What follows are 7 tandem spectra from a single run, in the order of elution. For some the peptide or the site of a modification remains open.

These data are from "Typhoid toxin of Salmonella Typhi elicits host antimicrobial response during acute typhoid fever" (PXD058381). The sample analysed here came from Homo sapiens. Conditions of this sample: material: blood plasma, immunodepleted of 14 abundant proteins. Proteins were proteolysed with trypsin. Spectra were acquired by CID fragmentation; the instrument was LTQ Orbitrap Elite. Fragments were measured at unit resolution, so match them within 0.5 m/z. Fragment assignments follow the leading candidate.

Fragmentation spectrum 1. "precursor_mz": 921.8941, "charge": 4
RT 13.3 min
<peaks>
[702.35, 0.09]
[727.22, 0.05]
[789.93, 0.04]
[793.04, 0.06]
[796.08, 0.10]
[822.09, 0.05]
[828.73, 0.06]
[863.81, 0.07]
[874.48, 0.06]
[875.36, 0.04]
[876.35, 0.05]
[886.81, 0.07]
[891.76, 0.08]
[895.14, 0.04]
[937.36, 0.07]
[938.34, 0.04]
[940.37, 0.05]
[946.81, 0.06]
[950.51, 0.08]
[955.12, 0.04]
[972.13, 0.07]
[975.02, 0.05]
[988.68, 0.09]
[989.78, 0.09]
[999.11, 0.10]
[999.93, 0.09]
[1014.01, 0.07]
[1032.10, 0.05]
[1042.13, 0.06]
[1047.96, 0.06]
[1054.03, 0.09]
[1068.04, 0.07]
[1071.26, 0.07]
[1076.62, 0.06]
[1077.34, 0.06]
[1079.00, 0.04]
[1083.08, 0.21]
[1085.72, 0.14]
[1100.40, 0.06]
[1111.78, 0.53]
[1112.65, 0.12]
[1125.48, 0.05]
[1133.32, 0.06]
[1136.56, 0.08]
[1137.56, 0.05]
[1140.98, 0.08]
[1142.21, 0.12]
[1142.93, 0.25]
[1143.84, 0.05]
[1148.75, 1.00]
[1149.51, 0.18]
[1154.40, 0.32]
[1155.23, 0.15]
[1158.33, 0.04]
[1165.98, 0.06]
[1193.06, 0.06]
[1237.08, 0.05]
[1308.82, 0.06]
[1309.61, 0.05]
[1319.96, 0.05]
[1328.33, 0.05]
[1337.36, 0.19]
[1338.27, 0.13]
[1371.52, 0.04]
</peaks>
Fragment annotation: 702.35 (y6), 950.51 (y8 +TF), 1042.13 (y20(2+)), 1085.72 (y21(2+) +S), 1193.06 (y23(2+) +SQ), 1337.36 (y27(2+)), 891.76 (y27(3+)), 1111.78 (y33(3+)), 1154.40 (y34(3+) +Q), 796.08 (y15(2+) or y23(3+))
ID: SHQSSYGQHGSGSSQSSGYGQHGSSSGQTFGFGQ(deam)HR - 0.80; else SHQSSYGQHGSGSSQSSGYGQHGSSSGQ(deam)TFGFGQHR - 0.05; else something else - 0.15
These differ only in where the modification sits.
Taxon: Homo sapiens

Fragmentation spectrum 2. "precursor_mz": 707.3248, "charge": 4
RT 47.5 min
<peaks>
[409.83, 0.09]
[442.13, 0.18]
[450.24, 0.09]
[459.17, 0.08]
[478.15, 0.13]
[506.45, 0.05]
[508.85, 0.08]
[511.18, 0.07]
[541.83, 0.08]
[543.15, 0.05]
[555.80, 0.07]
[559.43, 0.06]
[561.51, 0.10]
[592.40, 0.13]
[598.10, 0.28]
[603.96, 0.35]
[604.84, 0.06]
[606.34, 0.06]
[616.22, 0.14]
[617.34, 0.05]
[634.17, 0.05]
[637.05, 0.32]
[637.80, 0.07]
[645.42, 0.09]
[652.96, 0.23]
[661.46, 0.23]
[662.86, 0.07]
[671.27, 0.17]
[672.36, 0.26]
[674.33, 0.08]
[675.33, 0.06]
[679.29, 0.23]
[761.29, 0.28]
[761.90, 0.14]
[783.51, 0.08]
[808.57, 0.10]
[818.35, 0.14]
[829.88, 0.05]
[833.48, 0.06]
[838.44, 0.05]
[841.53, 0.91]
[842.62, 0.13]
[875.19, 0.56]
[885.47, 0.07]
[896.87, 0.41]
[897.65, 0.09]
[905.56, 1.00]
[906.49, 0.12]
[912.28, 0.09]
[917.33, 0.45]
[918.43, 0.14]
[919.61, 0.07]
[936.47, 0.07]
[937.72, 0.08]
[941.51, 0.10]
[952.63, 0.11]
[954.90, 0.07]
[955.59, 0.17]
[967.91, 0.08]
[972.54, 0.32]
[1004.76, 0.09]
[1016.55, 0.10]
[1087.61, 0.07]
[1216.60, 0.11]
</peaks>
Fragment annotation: 761.29 (y13(2+)), 841.53 (y14(2+) +C(cam)), 561.51 (y14(3+)), 905.56 (y15(2+) +Q), 954.90 (y16(2+) +V), 637.05 (y16(3+)), 1004.76 (y17(2+) +V), 875.19 (y23(3+)), 818.35 (b8), 409.83 (b8(2+)), 917.33 (b9 +V), 459.17 (b9(2+)), 1016.55 (b10 +V), 508.85 (b10(2+)), 652.96 (b12(2+) +QC(cam)), 543.15 (b6-NH3), 671.27 (b7-H2O), 672.36 (b7-NH3), 829.88 (b16-H2O(2+)), 603.96 (y10(2+) or y15(3+)), 661.46 (y5 or y11(2+)), 918.43 (b9 13C)
ID: TTGGKDEEVVQC(cam)LSDGWSSQPTC(cam)RK with an M+1 precursor - 0.80; else something else - 0.20

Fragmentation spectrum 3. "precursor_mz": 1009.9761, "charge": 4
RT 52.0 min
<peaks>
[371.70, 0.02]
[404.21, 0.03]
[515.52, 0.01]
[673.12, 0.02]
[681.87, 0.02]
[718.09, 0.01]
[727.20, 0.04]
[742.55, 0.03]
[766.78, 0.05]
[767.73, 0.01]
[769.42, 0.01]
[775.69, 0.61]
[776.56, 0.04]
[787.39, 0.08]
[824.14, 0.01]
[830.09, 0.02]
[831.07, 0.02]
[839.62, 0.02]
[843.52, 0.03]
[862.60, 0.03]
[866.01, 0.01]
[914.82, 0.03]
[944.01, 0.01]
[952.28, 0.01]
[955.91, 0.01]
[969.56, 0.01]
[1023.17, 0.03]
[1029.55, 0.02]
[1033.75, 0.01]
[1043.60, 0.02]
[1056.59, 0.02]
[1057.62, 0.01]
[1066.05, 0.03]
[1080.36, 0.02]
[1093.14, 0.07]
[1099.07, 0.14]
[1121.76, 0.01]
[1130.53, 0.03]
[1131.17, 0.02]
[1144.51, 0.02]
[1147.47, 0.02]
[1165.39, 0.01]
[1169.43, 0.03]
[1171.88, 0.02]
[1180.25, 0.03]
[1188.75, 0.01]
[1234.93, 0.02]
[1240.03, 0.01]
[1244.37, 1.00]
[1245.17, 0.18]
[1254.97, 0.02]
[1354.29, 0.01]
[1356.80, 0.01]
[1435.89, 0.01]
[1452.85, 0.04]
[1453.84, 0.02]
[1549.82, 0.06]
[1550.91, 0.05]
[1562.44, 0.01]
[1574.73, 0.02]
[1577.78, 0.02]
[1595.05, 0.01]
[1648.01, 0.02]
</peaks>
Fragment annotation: 404.21 (y3 +QEK), 742.55 (y6 +PLQ), 843.52 (y7 +T), 914.82 (y8 +A), 1452.85 (y13), 727.20 (y13(2+)), 1549.82 (y14 +P), 775.69 (y14(2+)), 1023.17 (b19(2+)), 1130.53 (b21(2+) +SQ), 1180.25 (b22(2+) +V), 787.39 (b22(3+)), 1244.37 (b23(2+) +Q), 1099.07 (b31(3+)), 1453.84 (y13 13C), 1550.91 (y14 13C)
ID: SLPMDHPDSSQHGPPFEGQSQVQPPPSQEATPLQQEK with an M+1 precursor - 0.85; else something else - 0.15
Taxon: Homo sapiens; Residues whose order the peaks leave open: S1-Q19, S20-Q21, P25-E29, P32-Q34, Q35-K37

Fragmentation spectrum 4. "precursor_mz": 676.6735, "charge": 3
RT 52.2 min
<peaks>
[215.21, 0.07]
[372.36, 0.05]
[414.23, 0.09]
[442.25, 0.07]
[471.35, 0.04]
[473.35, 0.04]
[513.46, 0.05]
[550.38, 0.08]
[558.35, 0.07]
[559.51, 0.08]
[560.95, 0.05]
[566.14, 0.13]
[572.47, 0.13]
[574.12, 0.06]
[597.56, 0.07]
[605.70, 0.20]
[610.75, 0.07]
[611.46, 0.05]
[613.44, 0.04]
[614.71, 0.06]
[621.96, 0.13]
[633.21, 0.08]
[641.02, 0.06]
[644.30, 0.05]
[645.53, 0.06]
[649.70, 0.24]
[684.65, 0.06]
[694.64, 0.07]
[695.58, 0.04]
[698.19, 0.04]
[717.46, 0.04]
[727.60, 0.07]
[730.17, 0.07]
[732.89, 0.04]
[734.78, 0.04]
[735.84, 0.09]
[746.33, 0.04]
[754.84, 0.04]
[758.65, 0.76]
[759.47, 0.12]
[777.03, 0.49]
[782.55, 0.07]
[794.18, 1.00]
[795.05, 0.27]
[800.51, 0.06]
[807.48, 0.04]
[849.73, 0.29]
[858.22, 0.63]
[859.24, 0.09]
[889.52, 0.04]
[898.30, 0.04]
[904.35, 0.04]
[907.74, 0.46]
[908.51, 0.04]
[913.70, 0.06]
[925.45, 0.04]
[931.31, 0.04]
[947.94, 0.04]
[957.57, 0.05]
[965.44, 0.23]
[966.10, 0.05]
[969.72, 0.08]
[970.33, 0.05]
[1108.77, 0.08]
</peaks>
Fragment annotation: 372.36 (y4), 471.35 (y5 +V), 800.51 (y8 +ELS), 758.65 (y15(2+)), 794.18 (y16(2+) +A), 858.22 (y17(2+) +Q), 572.47 (y17(3+)), 907.74 (y18(2+) +V), 965.44 (y19(2+) +D), 215.21 (b2 +VD), 442.25 (b4 +VQ), 735.84 (b14(2+)), 414.23 (a4)
ID: VDVQAGAC(cam)EGKLELSVD(-h2o)GAK - 0.80; else VDVQAGAC(cam)EGKLELS(-h2o)VDGAK - 0.05
These differ only in where the modification sits.

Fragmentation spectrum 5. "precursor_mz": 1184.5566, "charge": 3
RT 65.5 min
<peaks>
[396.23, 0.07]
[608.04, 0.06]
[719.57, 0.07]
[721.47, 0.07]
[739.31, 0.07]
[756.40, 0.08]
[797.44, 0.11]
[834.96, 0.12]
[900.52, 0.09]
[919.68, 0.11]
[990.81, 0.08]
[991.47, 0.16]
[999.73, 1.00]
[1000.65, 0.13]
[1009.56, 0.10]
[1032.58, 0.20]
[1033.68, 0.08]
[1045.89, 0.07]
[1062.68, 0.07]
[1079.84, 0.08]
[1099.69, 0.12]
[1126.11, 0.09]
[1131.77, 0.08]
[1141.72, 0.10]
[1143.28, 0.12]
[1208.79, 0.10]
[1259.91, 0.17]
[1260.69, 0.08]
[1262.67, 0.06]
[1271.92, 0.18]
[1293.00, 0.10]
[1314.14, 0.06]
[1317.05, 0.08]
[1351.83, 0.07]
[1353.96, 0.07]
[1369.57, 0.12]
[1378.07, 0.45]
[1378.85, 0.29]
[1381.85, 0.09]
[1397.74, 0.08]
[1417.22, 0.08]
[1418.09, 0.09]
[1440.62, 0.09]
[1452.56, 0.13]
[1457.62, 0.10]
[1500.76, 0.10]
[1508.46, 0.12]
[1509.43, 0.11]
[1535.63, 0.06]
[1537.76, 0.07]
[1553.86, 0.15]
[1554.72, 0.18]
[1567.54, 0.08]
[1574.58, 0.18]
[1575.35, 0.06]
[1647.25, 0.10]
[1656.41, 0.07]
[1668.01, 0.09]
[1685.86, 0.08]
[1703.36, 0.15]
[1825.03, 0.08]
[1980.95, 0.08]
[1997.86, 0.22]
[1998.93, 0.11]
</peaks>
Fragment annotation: 719.57 (y7), 919.68 (y9 +EA), 1032.58 (y10 +L), 1131.77 (y11 +V), 1259.91 (y12 +Q), 756.40 (y14(2+) +N(deam)H), 1685.86 (y16 +SS), 999.73 (y19(2+) +PTD), 1378.07 (y26(2+)), 1574.58 (y29(2+) +MTC(cam)), 797.44 (b6), 1009.56 (b8 +PD), 1440.62 (b12), 1553.86 (b13 +I), 1317.05 (b23(2+)), 1381.85 (b24(2+) +E), 1417.22 (b25(2+) +A), 1452.56 (b26(2+) +A), 1045.89 (b28(3+) +TE), 1668.01 (b30(2+) +SL), 1535.63 (b13-H2O), 991.47 (b8-H2O or y19-H2O(2+)), 1703.36 (b31(2+) or y31-H2O(2+)), 1033.68 (y10 13C), 1554.72 (b13 13C)
ID: KIYMTC(cam)PDC(cam)PSSIPTDSSN(deam)HQVLEAATESLAK - 0.45; else KIYMTC(cam)PDC(cam)PSSIPTDSSNHQ(deam)VLEAATESLAK - 0.40; else something else - 0.15
These differ only in where the modification sits.
Taxon: Homo sapiens

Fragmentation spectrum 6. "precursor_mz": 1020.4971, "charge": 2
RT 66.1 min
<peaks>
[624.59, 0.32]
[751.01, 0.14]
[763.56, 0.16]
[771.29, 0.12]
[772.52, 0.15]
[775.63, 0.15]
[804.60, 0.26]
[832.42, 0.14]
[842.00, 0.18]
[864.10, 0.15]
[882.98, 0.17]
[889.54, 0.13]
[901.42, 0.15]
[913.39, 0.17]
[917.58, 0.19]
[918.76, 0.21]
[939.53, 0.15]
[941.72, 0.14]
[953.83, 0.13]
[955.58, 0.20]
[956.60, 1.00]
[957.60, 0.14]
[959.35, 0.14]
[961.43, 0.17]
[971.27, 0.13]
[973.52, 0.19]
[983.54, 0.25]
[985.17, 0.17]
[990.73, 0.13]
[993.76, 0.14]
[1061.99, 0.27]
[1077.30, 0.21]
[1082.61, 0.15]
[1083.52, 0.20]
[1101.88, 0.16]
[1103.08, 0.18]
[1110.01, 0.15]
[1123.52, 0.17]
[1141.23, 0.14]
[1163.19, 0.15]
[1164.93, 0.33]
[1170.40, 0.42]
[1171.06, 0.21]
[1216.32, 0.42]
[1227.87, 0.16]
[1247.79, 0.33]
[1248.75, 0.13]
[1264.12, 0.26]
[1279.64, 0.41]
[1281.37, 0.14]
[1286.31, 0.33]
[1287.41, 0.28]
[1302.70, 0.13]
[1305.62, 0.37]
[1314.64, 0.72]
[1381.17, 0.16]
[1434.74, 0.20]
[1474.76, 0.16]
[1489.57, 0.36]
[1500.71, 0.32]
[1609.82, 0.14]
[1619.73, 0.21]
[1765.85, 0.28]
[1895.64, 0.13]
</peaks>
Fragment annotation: 917.58 (y7), 1247.79 (y10 +C(cam)GL), 624.59 (y10(2+)), 1123.52 (b11), 1279.64 (b12 +R), 1765.85 (b16), 1619.73 (b15-NH3), 1248.75 (y10 13C)
ID: (fo)-TFGSGEADC(cam)GLRPLFEKK - 0.30; else something else - 0.70

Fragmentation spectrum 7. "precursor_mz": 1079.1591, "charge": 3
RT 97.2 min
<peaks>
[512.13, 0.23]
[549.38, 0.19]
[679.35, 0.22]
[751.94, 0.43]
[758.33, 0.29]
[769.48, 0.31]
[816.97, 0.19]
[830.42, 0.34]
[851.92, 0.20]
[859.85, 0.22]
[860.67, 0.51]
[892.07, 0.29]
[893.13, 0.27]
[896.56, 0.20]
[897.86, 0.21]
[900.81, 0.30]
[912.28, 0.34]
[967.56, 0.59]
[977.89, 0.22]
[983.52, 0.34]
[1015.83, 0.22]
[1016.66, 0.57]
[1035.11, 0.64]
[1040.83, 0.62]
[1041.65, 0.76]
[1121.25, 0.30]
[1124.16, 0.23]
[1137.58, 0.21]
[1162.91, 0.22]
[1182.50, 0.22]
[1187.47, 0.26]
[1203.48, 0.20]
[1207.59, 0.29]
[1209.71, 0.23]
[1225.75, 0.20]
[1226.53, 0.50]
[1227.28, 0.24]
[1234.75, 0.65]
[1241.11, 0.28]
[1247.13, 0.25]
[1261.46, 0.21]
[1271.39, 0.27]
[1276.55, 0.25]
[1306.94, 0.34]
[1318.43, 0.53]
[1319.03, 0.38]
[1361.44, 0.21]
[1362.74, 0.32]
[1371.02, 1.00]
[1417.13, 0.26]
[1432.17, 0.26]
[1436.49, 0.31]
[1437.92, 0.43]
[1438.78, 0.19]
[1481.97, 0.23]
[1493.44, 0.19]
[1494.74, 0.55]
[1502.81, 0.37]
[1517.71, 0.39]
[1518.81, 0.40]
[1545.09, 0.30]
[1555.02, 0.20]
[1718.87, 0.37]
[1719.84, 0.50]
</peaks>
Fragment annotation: 896.56 (y7), 967.56 (y8 +A), 1436.49 (y13), 1718.87 (y16 +PQG), 859.85 (y16(2+)), 1121.25 (y20(2+)), 1226.53 (y22(2+) +PI), 1319.03 (y23(2+) +W), 1362.74 (y24(2+) +S), 512.13 (b4), 1203.48 (b10), 1517.71 (b12 +QW), 900.81 (b15(2+) +PQG), 1545.09 (b27(2+)), 983.52 (b17-H2O(2+)), 1518.81 (b12 13C)
ID: DGW(ox)HSWPIAHQWPQGPSAVDAAFSWEEK - 0.30; else something else - 0.70